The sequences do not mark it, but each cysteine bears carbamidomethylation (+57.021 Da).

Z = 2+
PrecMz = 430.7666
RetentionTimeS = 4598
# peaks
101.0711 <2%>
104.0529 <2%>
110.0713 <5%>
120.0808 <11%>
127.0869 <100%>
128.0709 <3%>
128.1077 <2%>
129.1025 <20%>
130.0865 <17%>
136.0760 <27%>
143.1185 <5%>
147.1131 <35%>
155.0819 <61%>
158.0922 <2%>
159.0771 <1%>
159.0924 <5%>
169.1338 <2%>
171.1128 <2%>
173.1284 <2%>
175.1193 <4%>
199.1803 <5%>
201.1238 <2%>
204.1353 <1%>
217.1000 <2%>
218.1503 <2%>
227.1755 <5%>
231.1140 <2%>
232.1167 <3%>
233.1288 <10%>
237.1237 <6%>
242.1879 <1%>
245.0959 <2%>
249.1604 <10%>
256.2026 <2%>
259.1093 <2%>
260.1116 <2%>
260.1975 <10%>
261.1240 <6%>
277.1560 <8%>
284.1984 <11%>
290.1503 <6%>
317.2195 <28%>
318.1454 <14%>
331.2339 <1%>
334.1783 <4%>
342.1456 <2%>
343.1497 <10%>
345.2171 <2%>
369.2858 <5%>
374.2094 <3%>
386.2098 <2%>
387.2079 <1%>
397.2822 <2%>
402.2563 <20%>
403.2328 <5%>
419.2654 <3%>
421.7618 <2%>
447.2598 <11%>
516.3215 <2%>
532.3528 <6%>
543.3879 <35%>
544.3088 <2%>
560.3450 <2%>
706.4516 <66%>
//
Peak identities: [(127.0869, "a2+"), (129.1025, "y1-H2O+"), (130.0865, "y1-NH3+"), (136.0760, "imm. Y"), (143.1185, "internal-LG-CO"), (147.1131, "y1+"), (155.0819, "b2+"), (171.1128, "internal-LG"), (199.1803, "internal-LL-CO"), (227.1755, "internal-LL"), (233.1288, "internal-PY-CO"), (242.1879, "y2-H2O+"), (249.1604, "internal-YL-CO"), (260.1975, "y2+"), (261.1240, "internal-PY"), (277.1560, "internal-YL"), (284.1984, "internal-LLG"), (290.1503, "a3+"), (317.2195, "y3+"), (318.1454, "b3+"), (345.2171, "y6-NH3++"), (374.2094, "internal-PYL"), (397.2822, "internal-LLGI"), (402.2563, "y7++"), (421.7618, "precursor-H2O++"), (447.2598, "internal-YLLG"), (516.3215, "a5+"), (543.3879, "y5+"), (544.3088, "b5+"), (706.4516, "y6+")]
ID: GPYLLGIK [99%]
Molecular formula: C42H69N9O10
Mass error: +2.2 ppm
Share of listed intensity explained: 83%
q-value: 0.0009
Observed mass: 859.519 Da
Order not shown by the fragments: none

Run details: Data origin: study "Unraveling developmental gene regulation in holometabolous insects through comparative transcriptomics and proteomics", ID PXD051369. Material from Bombyx mori was analysed. Sample details: material: whole animal; time: pupa, day 3 post-pupation; stage: pupa. Peptides were generated by digestion with trypsin. Which instrument and fragmentation? Orbitrap Exploris 480 and HCD.